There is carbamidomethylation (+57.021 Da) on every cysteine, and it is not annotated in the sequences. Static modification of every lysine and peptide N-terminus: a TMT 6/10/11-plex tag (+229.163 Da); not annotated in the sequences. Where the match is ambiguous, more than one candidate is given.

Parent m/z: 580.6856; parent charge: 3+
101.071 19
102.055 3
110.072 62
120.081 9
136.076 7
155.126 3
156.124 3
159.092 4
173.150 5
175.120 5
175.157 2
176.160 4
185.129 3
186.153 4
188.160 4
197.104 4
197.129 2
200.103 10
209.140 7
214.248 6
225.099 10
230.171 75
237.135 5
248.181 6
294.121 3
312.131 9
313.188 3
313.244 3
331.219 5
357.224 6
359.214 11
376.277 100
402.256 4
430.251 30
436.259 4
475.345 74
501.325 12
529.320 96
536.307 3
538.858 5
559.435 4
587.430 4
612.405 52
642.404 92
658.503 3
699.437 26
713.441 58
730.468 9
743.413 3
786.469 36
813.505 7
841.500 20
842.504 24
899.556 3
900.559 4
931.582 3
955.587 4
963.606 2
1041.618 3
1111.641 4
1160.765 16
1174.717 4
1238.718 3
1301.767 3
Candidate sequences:
  EAVIAQISSHVK [99%]
Chemical formula: C72[13C]8H136N18[15N]2O22
Calculated mass: 1739.0347 Da
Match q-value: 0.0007
From protein: Disintegrin and metalloproteinase domain-containing protein 10 (ADAM10, O14672)
Order not shown by the fragments: none
Ions assigned: 101.071 immonium Q, 102.055 immonium E, 110.072 immonium H, 185.129 internal IA, 197.104 internal SH-CO, 200.103 internal AQ, 209.140 internal HV-CO, 225.099 internal SH, 230.171 whole tag, 237.135 internal HV, 294.121 internal SSH-H2O, 312.131 internal SSH, 313.188 internal IAQ, 331.219 a1, 359.214 b1, 376.277 y1, 402.256 a2, 430.251 b2, 475.345 y2, 501.325 a3, 529.320 b3, 612.405 y3, 642.404 b4, 699.437 y4, 713.441 b5, 786.469 y5, 813.505 a6, 841.500 b6, 899.556 y6, 1041.618 b8

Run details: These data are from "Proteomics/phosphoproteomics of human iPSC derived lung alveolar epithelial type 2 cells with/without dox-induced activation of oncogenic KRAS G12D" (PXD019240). Species: Homo sapiens. Conditions of this sample: strain: iPSC line with NKX2-1 GFP and SFTPC tdTomato reporters; material: iPSC-derived alveolar epithelial type 2 cells; genotype: doxycycline-inducible KRAS G12D in AAVS1; extract: whole proteome; tmt mix: doxycycline vs vehicle. Digested with trypsin. The mass spectrometer was Q Exactive HF-X. Note that fragments of known charge are reported as if singly charged.